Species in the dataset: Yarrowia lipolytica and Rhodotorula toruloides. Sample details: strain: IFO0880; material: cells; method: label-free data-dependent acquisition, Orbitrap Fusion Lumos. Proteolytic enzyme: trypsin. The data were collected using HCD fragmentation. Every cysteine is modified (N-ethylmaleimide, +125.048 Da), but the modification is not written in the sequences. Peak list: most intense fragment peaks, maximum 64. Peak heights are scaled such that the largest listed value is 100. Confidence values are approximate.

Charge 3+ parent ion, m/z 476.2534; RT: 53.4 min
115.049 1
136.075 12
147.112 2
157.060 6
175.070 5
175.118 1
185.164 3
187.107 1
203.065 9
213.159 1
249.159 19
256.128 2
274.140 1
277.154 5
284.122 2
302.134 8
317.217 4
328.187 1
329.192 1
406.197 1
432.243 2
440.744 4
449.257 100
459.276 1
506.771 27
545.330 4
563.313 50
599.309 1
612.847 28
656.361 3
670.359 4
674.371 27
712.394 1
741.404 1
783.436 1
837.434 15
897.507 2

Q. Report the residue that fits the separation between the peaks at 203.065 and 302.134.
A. Difference 99.069, in line with valine (V) (residue mass 99.068).

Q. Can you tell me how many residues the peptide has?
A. The peptide is 13 residues long.

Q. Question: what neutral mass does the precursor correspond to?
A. 1425.738 Da, i.e. (m/z − 1.00728) × 3.

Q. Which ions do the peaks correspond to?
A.
  175.12 y1
  329.19 y3
  897.51 y8
  449.26 y8²⁺
  506.77 y9²⁺
  563.31 y10²⁺
  612.85 y11²⁺
  670.36 y12²⁺
  203.07 b2
  302.13 b3
  599.31 y5-NH3
  712.39 y6-NH3
  440.74 y8-NH3²⁺
  284.12 b3-H2O
  175.07 a2
  274.14 a3
  185.16 int. VL-CO
  213.16 int. VL
  328.19 int. DVL

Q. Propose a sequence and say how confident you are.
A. SDVLDPALMRPGR, 99%

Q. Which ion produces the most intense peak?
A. Assignment for m/z 449.257: y8²⁺, i.e. the last 8 residues (PALMRPGR), charge 2+.